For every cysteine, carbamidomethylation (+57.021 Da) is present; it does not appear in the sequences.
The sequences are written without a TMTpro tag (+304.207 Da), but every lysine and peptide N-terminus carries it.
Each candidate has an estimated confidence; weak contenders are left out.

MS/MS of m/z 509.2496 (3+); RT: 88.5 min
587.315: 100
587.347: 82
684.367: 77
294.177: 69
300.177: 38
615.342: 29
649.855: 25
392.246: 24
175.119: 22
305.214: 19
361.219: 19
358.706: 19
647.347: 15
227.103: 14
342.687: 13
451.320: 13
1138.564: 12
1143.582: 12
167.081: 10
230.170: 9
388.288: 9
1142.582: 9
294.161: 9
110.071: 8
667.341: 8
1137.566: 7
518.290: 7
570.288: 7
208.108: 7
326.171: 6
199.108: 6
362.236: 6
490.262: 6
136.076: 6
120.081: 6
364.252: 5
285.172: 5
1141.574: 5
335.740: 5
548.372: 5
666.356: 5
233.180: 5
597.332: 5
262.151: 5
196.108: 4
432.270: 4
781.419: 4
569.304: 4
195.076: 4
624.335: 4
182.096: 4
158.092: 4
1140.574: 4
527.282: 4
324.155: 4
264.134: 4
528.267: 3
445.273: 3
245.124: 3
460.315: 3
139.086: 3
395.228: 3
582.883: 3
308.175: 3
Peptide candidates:
1. SWS[+79.9663]PPPEVSR (99%)
Molecular formula: C59[13C]7H102N15[15N]2O22P
Calculated mass: 1524.7298 Da
Explained intensity: 42%
Backbone bonds with an ion: 8 of 9
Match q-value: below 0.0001
Protein match: Acetyl-coenzyme A synthetase, cytoplasmic (ACSS2, Q9NR19)
Residues: 28-37
Taxon: Homo sapiens
Order not shown by the fragments: W2-S3
Interpreted peaks:
587.315: 100 y5+
587.347: 82 ?
684.367: 77 y6+
294.177: 69 ?
300.177: 38 ?
615.342: 29 ?
649.855: 25 ?
392.246: 24 b1+
175.119: 22 y1+
305.214: 19 tag ion
361.219: 19 y3+
358.706: 19 ?
647.347: 15 b3-H3PO4+
227.103: 14 ?
342.687: 13 y6++
451.320: 13 ?
1138.564: 12 ?
1143.582: 12 ?
167.081: 10 ?
230.170: 9 ?
388.288: 9 ?
1142.582: 9 ?
294.161: 9 y5++
110.071: 8 ?
667.341: 8 y6-NH3+
1137.566: 7 ?
518.290: 7 ?
570.288: 7 y5-NH3+
208.108: 7 ?
326.171: 6 internal PEV
199.108: 6 ?
362.236: 6 ?
490.262: 6 y4+
136.076: 6 ?
120.081: 6 ?
364.252: 5 a1+
285.172: 5 ?
1141.574: 5 ?
335.740: 5 ?
548.372: 5 ?
666.356: 5 y6-H2O+
233.180: 5 ?
597.332: 5 ?
262.151: 5 y2+
196.108: 4 ?
432.270: 4 ?
781.419: 4 y7+
569.304: 4 y5-H2O+
195.076: 4 ?
624.335: 4 ?
182.096: 4 ?
158.092: 4 y1-NH3+
1140.574: 4 ?
527.282: 4 ?
324.155: 4 internal PPE
264.134: 4 ?
528.267: 3 ?
445.273: 3 ?
245.124: 3 y2-NH3+
460.315: 3 ?
139.086: 3 ?
395.228: 3 ?
582.883: 3 ?
308.175: 3 ?

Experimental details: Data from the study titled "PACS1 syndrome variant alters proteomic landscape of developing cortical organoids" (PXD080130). The biological material was derived from Homo sapiens. Organoids were sonicated and digested with trypsin on S-Traps, then labelled in five TMTpro 16-plexes with a pooled reference channel. Peptides were split for high-pH reverse-phase fractionation (8 fractions) and Fe-NTA phosphopeptide enrichment (5 fractions), then analysed on an Orbitrap Fusion Lumos. Conditions of this sample: material: cortical organoids. The proteins were cleaved with trypsin. Spectra were acquired by HCD fragmentation; the instrument was Orbitrap Fusion Lumos.